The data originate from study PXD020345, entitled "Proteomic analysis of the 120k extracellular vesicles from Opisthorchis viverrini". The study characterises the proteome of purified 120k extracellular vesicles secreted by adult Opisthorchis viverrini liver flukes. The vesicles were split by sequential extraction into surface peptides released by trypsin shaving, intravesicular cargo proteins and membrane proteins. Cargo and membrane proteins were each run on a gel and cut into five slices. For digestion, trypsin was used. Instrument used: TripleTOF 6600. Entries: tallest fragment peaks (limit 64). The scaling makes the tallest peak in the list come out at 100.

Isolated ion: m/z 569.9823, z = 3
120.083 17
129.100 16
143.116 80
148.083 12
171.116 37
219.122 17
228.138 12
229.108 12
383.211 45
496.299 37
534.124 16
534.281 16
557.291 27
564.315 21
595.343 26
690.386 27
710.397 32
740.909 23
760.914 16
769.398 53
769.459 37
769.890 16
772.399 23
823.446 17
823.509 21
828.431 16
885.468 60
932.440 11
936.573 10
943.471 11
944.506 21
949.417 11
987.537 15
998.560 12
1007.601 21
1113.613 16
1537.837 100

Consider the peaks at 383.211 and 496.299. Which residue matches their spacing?
The residue mass of leucine or isoleucine (L/I) is 113.084, which matches the gap of 113.088.

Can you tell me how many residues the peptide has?
16 amino acid residues.

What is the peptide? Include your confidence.
GLGTDEKAIIDVLAHR
ID confidence: 99%

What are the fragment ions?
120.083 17 ?
129.100 16 ?
143.116 80 a2
148.083 12 ?
171.116 37 ?
219.122 17 ?
228.138 12 b3
229.108 12 ?
383.211 45 y3
496.299 37 y4
534.124 16 ?
534.281 16 ?
557.291 27 b11^2
564.315 21 parent-17^3
595.343 26 ?
690.386 27 y12^2
710.397 32 y6
740.909 23 y13^2
760.914 16 y14-17^2
769.398 53 ?
769.459 37 ?
769.890 16 ?
772.399 23 ?
823.446 17 ?
823.509 21 ?
828.431 16 ?
885.468 60 b9
932.440 11 ?
936.573 10 y8
943.471 11 ?
944.506 21 ?
949.417 11 ?
987.537 15 ?
998.560 12 b10
1007.601 21 y9
1113.613 16 ?
1537.837 100 y14